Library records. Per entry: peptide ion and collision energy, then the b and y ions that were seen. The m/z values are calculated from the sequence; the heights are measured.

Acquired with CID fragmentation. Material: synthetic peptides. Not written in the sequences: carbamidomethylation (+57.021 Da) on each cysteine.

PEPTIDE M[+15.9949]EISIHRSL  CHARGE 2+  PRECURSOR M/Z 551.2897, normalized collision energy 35
> 219.134; 0.03 <y2>
> 277.085; 0.33 <b2>
> 313.193; 0.02 <y5 2+>
> 356.709; 0.06 <y6 2+>
> 375.235; 0.44 <y3>
> 390.169; 0.68 <b3>
> 413.251; 0.20 <y7 2+>
> 442.226; 0.38 <b7 2+>
> 477.201; 0.20 <b4>
> 477.772; 0.04 <y8 2+>
> 485.742; 0.32 <b8 2+>
> 512.294; 0.73 <y4>
> 590.285; 0.03 <b5>
> 625.378; 0.23 <y5>
> 712.410; 1.00 <y6>
> 727.344; 0.24 <b6>
> 825.494; 0.44 <y7>
> 883.445; 0.04 <b7>
> 954.537; 0.02 <y8>

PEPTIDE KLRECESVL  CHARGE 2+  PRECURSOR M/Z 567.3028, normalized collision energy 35
> 231.170; 0.01 <y2>
> 398.287; 0.02 <b3>
> 408.705; 0.04 <b6 2+>
> 452.221; 0.13 <b7 2+>
> 501.755; 1.00 <b8 2+>
> 527.330; 0.02 <b4>
> 816.403; 0.05 <b6>
> 892.419; 0.02 <y7>
> 903.435; 0.03 <b7>
> 1002.504; 0.02 <b8>
> 1005.503; 0.04 <y8>

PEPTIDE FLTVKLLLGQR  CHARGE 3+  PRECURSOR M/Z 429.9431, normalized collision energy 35
> 175.119; 0.02 <y1>
> 180.603; 0.01 <y3 2+>
> 237.145; 0.07 <y4 2+>
> 261.160; 0.18 <b2>
> 293.687; 0.02 <y5 2+>
> 295.189; 0.01 <b5 2+>
> 303.178; 0.02 <y2>
> 350.229; 0.02 <y6 2+>
> 351.731; 0.11 <b6 2+>
> 360.199; 0.23 <y3>
> 362.207; 0.03 <b3>
> 408.273; 0.08 <b7 2+>
> 414.277; 0.06 <y7 2+>
> 463.811; 0.08 <y8 2+>
> 464.815; 0.04 <b8 2+>
> 473.283; 0.13 <y4>
> 514.335; 1.00 <y9 2+>
> 570.877; 0.06 <y10 2+>
> 586.367; 0.02 <y5>
> 589.371; 0.01 <b5>
> 702.455; 0.02 <b6>
> 815.539; 0.02 <b7>

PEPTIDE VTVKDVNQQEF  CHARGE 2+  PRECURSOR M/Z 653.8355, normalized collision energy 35
> 201.123; 0.01 <b2>
> 295.129; 0.05 <y2>
> 423.187; 0.10 <y3>
> 428.287; 0.07 <b4>
> 442.745; 0.04 <b8 2+>
> 504.243; 0.01 <y8 2+>
> 506.775; 0.17 <b9 2+>
> 543.314; 0.03 <b5>
> 551.246; 0.09 <y4>
> 553.777; 0.19 <y9 2+>
> 571.296; 1.00 <b10 2+>
> 604.301; 0.03 <y10 2+>
> 642.382; 0.26 <b6>
> 665.289; 0.10 <y5>
> 756.425; 0.17 <b7>
> 764.357; 0.02 <y6>
> 879.384; 0.14 <y7>
> 884.484; 0.29 <b8>
> 1007.479; 0.08 <y8>
> 1012.542; 0.29 <b9>
> 1106.548; 0.06 <y9>
> 1141.585; 0.06 <b10>

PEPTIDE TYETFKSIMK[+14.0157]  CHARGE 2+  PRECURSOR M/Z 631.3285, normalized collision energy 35
> 265.118; 0.22 <b2>
> 292.169; 0.06 <y2>
> 310.694; 0.01 <y5 2+>
> 384.228; 0.03 <y6 2+>
> 385.690; 0.03 <b6 2+>
> 394.161; 0.11 <b3>
> 405.253; 0.10 <y3>
> 429.206; 0.01 <b7 2+>
> 434.752; 0.09 <y7 2+>
> 492.285; 0.45 <y4>
> 495.209; 0.11 <b4>
> 499.273; 0.79 <y8 2+>
> 551.268; 0.02 <b9 2+>
> 580.805; 0.40 <y9 2+>
> 620.380; 0.38 <y5>
> 642.277; 0.03 <b5>
> 767.448; 0.46 <y6>
> 770.372; 0.02 <b6>
> 857.404; 0.07 <b7>
> 868.496; 0.90 <y7>
> 970.488; 0.04 <b8>
> 997.539; 1.00 <y8>
> 1101.529; 0.12 <b9>

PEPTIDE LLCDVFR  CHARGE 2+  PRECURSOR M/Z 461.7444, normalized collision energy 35
> 175.119; 0.02 <y1>
> 227.175; 0.19 <b2>
> 322.187; 0.06 <y2>
> 348.660; 0.16 <y5 2+>
> 387.206; 0.08 <b3>
> 405.202; 0.08 <y6 2+>
> 421.256; 0.04 <y3>
> 502.233; 0.02 <b4>
> 536.283; 0.17 <y4>
> 601.301; 0.03 <b5>
> 696.313; 1.00 <y5>
> 748.370; 0.02 <b6>
> 809.397; 0.04 <y6>

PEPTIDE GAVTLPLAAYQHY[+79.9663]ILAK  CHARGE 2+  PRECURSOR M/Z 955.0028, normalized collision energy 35
> 329.182; 0.03 <b4>
> 331.234; 0.03 <y3>
> 442.266; 0.04 <b5>
> 444.318; 0.02 <y4>
> 558.268; 0.01 <y8 2+>
> 593.786; 0.01 <y9 2+>
> 629.305; 0.05 <y10 2+>
> 652.403; 0.01 <b7>
> 685.847; 0.03 <y11 2+>
> 687.348; 0.05 <y5>
> 723.440; 0.04 <b8>
> 733.347; 0.02 <b13 2+>
> 734.373; 0.81 <y12 2+>
> 789.889; 0.02 <b14 2+>
> 790.915; 0.22 <y13 2+>
> 794.477; 0.02 <b9>
> 824.407; 0.09 <y6>
> 841.439; 0.31 <y14 2+>
> 846.431; 0.02 <b15 2+>
> 881.950; 0.05 <b16 2+>
> 890.974; 0.13 <y15 2+>
> 926.492; 0.07 <y16 2+>
> 1085.599; 0.01 <b11>
> 1115.529; 0.19 <y8>
> 1186.566; 0.28 <y9>
> 1222.658; 0.05 <b12>
> 1257.603; 0.19 <y10>
> 1370.687; 0.05 <y11>
> 1465.688; 0.03 <b13>
> 1467.740; 1.00 <y12>
> 1578.772; 0.07 <b14>
> 1580.824; 0.04 <y13>
> 1681.871; 0.01 <y14>
> 1691.856; 0.09 <b15>
> 1762.893; 0.05 <b16>

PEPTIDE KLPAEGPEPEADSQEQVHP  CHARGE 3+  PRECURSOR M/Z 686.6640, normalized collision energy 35
> 242.186; 0.04 <b2>
> 253.130; 0.14 <y2>
> 339.239; 0.01 <b3>
> 347.200; 0.04 <b7 2+>
> 352.198; 0.08 <y3>
> 369.182; 0.06 <y6 2+>
> 410.276; 0.05 <b4>
> 411.721; 0.06 <b8 2+>
> 412.698; 0.12 <y7 2+>
> 460.248; 0.04 <b9 2+>
> 470.212; 0.08 <y8 2+>
> 480.257; 0.18 <y4>
> 505.731; 0.06 <y9 2+>
> 524.769; 0.12 <b10 2+>
> 539.319; 0.21 <b5>
> 560.288; 0.39 <b11 2+>
> 570.252; 0.09 <y10 2+>
> 596.340; 0.09 <b6>
> 609.299; 0.62 <y5>
> 617.801; 0.49 <b12 2+>
> 618.778; 1.00 <y11 2+>
> 661.317; 0.32 <b13 2+>
> 693.393; 0.01 <b7>
> 725.346; 0.34 <b14 2+>
> 731.826; 0.04 <y13 2+>
> 737.358; 0.13 <y6>
> 760.337; 0.24 <y14 2+>
> 789.868; 0.41 <b15 2+>
> 822.436; 0.69 <b8>
> 824.390; 0.32 <y7>
> 853.897; 0.15 <b16 2+>
> 860.376; 0.04 <y16 2+>
> 903.431; 0.56 <b17 2+>
> 908.903; 0.42 <y17 2+>
> 919.488; 0.15 <b9>
> 939.417; 0.26 <y8>
> 965.445; 0.11 <y18 2+>
> 971.961; 0.41 <b18 2+>
> 1010.454; 0.11 <y9>
> 1048.531; 0.11 <b10>
> 1119.568; 0.06 <b11>
> 1139.496; 0.02 <y10>
> 1234.595; 0.02 <b12>
> 1236.549; 0.04 <y11>
> 1321.627; 0.04 <b13>

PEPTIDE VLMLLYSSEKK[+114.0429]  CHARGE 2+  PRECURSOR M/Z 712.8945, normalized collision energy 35
> 213.160; 0.04 <b2>
> 261.156; 0.10 <y1>
> 344.200; 0.14 <b3>
> 389.251; 0.08 <y2>
> 457.284; 0.22 <b4>
> 484.756; 0.02 <y7 2+>
> 518.293; 0.09 <y3>
> 541.298; 0.02 <y8 2+>
> 570.368; 0.23 <b5>
> 582.820; 0.01 <b10 2+>
> 605.325; 0.27 <y4>
> 606.818; 0.21 <y9 2+>
> 663.360; 0.05 <y10 2+>
> 692.357; 0.61 <y5>
> 733.432; 0.12 <b6>
> 820.464; 0.05 <b7>
> 855.421; 1.00 <y6>
> 907.496; 0.02 <b8>
> 968.505; 0.41 <y7>
> 1036.538; 0.04 <b9>
> 1081.589; 0.16 <y8>
> 1164.633; 0.04 <b10>
> 1212.629; 0.08 <y9>

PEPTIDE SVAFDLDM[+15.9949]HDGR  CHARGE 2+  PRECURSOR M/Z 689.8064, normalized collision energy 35
> 232.140; 0.22 <y2>
> 258.145; 0.09 <b3>
> 347.167; 0.08 <y3>
> 405.213; 0.04 <b4>
> 430.190; 0.07 <y7 2+>
> 484.226; 0.16 <y4>
> 487.703; 0.09 <y8 2+>
> 520.240; 0.08 <b5>
> 561.238; 0.38 <y9 2+>
> 596.756; 1.00 <y10 2+>
> 631.262; 0.28 <y5>
> 633.324; 0.04 <b6>
> 646.290; 0.04 <y11 2+>
> 746.289; 0.28 <y6>
> 748.351; 0.07 <b7>
> 859.373; 0.34 <y7>
> 895.387; 0.01 <b8>
> 974.400; 0.42 <y8>
> 1032.446; 0.05 <b9>
> 1121.468; 0.14 <y9>
> 1147.472; 0.37 <b10>
> 1192.505; 0.17 <y10>
> 1204.494; 0.01 <b11>